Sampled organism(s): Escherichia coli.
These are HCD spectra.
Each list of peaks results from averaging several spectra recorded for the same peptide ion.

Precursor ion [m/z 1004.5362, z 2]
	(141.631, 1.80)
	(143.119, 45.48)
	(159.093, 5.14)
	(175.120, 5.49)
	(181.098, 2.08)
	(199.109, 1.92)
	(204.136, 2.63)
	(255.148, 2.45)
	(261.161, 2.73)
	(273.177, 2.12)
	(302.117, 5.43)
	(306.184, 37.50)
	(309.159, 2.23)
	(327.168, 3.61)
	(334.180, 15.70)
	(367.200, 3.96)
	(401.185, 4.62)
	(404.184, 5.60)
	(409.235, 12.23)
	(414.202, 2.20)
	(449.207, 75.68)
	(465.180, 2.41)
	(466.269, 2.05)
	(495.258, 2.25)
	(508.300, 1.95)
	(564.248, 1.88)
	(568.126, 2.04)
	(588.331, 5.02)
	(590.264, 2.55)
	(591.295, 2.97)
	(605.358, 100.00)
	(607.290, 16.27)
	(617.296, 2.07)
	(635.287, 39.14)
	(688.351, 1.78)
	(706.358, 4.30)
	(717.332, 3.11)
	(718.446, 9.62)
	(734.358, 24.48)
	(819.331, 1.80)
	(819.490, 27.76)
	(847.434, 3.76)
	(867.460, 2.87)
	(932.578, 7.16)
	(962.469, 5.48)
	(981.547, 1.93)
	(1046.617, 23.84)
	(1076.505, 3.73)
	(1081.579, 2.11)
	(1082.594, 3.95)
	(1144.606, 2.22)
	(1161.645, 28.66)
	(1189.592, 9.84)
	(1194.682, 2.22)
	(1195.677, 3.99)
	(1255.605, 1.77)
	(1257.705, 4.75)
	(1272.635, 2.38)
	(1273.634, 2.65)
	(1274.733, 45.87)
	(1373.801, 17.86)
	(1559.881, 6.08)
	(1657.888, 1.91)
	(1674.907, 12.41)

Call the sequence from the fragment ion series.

At charge 2+, a precursor m/z of 1004.5362 gives a neutral mass of 2007.058 Da.

Start at 19.018 (water plus a proton) and follow the y series from the C-terminus:
y1 175.120: +156.102 = R
y3 409.235: +234.115 = a gap consistent with A + Y, or F + S, or H + P
y4 508.300: +99.065 = V
y5 605.358: +97.058 = P
y6 718.446: +113.088 = L/I
y7 819.490: +101.044 = T
y8 932.578: +113.088 = L/I
y9 1046.617: +114.039 = N
y10 1161.645: +115.028 = D
y11 1274.733: +113.088 = L/I
y12 1373.801: +99.068 = V
y13 1559.881: +186.080 = W
y14 1674.907: +115.026 = D
Subtract the last y ion from the whole peptide (MH+): 333.16 = a gap consistent with F + W

b series, read from the N-terminus, beginning at a proton (1.007):
b 334.180: +333.173 = a gap that this step does not resolve
b 449.207: +115.027 = D
b 635.287: +186.080 = W
b 734.358: +99.071 = V
b 847.434: +113.076 = L/I
b 962.469: +115.035 = D
b 1076.505: +114.036 = N
b 1189.592: +113.087 = L/I

The steps fix (333.173 Da)DWVLDNLTLPV(234.115 Da)R, where a mass stands for residues that they leave open. Mass does not tell L from I, so L stands for either.

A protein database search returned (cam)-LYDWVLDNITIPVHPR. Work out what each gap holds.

333.173 Da is (cam)-LY, whose residues add up to 333.169.
234.115 Da is HP, whose residues add up to 234.112.
The whole peptide comes to 2007.058 Da, against 2007.058 measured.

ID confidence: confident
Peak annotations:
  143.12 a1
  159.09 immonium W
  175.12 y1
  255.15 y2-NH3
  302.12 int DW
  306.18 a2
  334.18 b2
  401.19 int DWV
  409.24 y3
  449.21 b3
  465.18 int YDW
  508.30 y4
  564.25 int YDWV
  588.33 y5-NH3
  605.36 y5
  607.29 a4
  635.29 b4
  706.36 a5
  718.45 y6
  734.36 b5
  819.49 y7
  847.43 b6
  932.58 y8
  962.47 b7
  1046.62 y9
  1076.51 b8
  1161.65 y10
  1189.59 b9
  1257.71 y11-NH3
  1272.64 b10-H2O
  1273.63 b10-H2O M+1
  1274.73 y11
  1373.80 y12
  1559.88 y13
  1657.89 y14-NH3
  1674.91 y14